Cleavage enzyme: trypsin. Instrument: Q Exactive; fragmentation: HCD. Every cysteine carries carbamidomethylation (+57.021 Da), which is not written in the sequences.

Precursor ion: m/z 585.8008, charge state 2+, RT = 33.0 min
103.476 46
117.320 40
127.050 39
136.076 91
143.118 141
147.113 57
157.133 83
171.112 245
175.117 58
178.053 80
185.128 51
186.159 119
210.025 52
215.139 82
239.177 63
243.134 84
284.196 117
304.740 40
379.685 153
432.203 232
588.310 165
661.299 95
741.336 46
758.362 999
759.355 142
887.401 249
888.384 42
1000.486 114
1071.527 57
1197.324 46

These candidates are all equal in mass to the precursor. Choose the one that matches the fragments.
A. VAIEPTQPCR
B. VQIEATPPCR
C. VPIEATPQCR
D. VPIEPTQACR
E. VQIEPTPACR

A, that is, VAIEPTQPCR. b and y ions matched: 10 for A, 3 for B, 3 for C, 2 for D and 2 for E.

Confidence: 0.99
Fragment matches: a2+ 143.118; AI-CO internal 157.133; b2+ 171.112; y1+ 175.117; AI internal 185.128; IE-CO internal 215.139; IE internal 243.134; b3+ 284.196; y6++ 379.685; y3+ 432.203; y5+ 661.299; y6-NH3+ 741.336; y6+ 758.362; y7+ 887.401; y8+ 1000.486; y9+ 1071.527